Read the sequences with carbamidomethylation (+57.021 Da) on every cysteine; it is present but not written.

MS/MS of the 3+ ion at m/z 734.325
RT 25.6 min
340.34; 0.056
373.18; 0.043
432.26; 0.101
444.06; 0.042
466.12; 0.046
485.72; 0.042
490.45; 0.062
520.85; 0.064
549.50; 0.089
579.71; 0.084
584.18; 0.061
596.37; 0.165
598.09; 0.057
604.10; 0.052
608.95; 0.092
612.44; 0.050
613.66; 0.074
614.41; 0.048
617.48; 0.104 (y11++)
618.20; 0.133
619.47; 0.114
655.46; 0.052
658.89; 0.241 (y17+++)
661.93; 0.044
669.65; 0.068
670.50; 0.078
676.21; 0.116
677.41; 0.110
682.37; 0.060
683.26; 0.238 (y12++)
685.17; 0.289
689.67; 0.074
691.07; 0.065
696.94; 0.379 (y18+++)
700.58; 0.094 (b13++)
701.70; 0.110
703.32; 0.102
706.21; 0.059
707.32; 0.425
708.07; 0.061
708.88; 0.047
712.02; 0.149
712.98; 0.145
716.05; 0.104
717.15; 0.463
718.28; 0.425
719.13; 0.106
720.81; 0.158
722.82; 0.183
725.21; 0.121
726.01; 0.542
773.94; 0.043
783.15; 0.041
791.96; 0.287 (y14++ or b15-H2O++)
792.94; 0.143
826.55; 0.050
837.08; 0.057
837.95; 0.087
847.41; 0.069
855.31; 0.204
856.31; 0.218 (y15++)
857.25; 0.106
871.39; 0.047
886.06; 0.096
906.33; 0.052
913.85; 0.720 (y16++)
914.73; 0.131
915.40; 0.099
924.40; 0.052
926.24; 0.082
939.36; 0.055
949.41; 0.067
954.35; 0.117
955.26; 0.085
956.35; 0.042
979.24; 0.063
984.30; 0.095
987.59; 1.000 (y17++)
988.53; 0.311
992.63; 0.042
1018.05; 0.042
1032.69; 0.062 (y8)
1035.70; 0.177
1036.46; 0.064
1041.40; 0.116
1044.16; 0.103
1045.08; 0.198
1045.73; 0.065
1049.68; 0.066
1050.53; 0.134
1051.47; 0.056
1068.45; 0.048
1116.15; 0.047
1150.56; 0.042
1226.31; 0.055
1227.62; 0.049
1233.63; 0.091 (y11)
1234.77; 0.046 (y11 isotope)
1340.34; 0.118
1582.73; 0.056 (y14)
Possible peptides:
1) LNM[Oxidation]DEFAMGGSTENSYYKK | 0.99
Modified residues: oxidation on M3
Molecular formula: C94H141N23O34S2
Intensity explained: 28%
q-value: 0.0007
Protein: Glutamyl-tRNA(Gln) amidotransferase subunit A (gatA, A0A2T5IMB0)

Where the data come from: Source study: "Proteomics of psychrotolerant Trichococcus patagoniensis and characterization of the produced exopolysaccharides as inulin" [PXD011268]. The specimen is from Trichococcus patagoniensis. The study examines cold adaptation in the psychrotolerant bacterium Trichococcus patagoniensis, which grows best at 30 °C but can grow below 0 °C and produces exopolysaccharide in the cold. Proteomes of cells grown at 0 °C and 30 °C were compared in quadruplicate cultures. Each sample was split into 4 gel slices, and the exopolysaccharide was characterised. Sample conditions: strain: DSM 18806T; material: cells; treatment: growth at 30 °C; extract: French press lysate, in-gel tryptic digest; fraction: gel slice b. The digesting enzyme was trypsin. MS instrument: LTQ Orbitrap | fragmentation: CID. Fragment masses are of low resolution, good to about 0.5 m/z.